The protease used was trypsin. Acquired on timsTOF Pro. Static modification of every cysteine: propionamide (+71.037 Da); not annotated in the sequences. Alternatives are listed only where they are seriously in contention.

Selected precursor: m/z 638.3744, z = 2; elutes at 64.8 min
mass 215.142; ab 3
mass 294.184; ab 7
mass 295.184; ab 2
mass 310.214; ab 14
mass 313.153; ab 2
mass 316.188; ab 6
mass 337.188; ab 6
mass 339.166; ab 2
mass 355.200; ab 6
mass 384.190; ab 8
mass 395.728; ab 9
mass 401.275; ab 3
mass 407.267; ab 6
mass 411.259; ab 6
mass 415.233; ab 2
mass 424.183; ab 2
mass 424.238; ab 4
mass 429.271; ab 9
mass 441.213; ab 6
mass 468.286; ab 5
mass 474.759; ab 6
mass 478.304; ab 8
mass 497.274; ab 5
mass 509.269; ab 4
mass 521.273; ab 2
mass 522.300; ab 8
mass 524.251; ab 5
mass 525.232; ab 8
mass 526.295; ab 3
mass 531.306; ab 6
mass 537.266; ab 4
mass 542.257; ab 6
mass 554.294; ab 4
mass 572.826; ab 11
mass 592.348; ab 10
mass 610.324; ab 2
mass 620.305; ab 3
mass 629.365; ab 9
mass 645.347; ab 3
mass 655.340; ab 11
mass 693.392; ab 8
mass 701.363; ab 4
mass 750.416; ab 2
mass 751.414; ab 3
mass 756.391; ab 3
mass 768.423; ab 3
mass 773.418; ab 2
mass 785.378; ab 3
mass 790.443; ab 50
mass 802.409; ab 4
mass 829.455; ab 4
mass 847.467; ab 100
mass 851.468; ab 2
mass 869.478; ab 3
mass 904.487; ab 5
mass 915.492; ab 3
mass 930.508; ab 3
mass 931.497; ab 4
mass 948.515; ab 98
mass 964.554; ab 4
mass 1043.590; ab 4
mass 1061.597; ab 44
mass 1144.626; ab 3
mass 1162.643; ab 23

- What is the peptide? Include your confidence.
  ITLTGPTNAIFK
Confidence: confident, 99%

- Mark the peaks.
  215.142	b2
294.184	y2
310.214	b3-H2O
313.153	int. PTN
316.188	int. TLT
384.190	int. PTNA
395.728	y7^2
401.275	a4
407.267	y3
411.259	b4-H2O
415.233	y8-H2O^2
424.238	y8^2
429.271	b4
468.286	b5-H2O
474.759	y9^2
478.304	y4
497.274	int. PTNAI
522.300	y10-H2O^2
531.306	y10^2
572.826	y11-H2O^2
592.348	y5
629.365	p-H2O^2
693.392	y6
773.418	y7-NH3
790.443	y7
829.455	y8-H2O
847.467	y8
851.468	b9-H2O
869.478	b9
930.508	y9-H2O
931.497	y9-NH3
948.515	y9
964.554	b10-H2O
1043.590	y10-H2O
1061.597	y10
1144.626	y11-H2O
1162.643	y11